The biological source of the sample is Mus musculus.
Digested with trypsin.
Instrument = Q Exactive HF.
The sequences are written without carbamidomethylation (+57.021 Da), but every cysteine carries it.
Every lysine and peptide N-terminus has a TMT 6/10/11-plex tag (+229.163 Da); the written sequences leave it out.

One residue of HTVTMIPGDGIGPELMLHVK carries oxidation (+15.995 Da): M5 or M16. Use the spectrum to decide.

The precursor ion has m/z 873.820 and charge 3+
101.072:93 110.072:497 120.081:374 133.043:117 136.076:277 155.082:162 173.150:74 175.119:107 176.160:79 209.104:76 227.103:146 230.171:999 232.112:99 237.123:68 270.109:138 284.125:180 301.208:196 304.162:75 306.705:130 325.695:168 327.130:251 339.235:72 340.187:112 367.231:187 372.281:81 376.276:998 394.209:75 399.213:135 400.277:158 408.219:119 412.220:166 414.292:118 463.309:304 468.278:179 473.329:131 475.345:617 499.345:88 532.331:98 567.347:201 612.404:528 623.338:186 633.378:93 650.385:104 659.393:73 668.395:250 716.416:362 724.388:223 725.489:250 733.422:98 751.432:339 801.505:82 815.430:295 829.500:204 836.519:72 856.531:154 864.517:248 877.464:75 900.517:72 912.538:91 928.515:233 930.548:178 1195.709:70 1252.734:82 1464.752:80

ion(s): b(5) at 815.430, y(5) at 856.531 and b(6) at 928.515 | fits: M5 | does not fit: M16. The residue carrying it is M5: HTVTM[Oxidation]IPGDGIGPELMLHVK.

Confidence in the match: almost certain, 99%
Assigned peaks: y(1) (376.28), y(2) (475.35), y(3) (612.40), y(3)^2 (306.71), y(4) (725.49), y(5) (856.53), y(8) (1195.71), y(9) (1252.73), b(1) (367.23), b(2) (468.28), b(3) (567.35), b(4) (668.40), b(5) (815.43), b(5)^2 (408.22), b(6) (928.52), b(4)-18 (650.39), b(4)-18^2 (325.70), b(5)-64 (751.43), b(5)-18^2 (399.21), b(6)-64 (864.52), a(1) (339.24), a(6) (900.52), int(PG) (155.08), int(PE) (227.10), int(PGD) (270.11), int(GPE) (284.13), int(PGDG) (327.13), int(PEL) (340.19), immonium H (110.07), intact tag (230.17)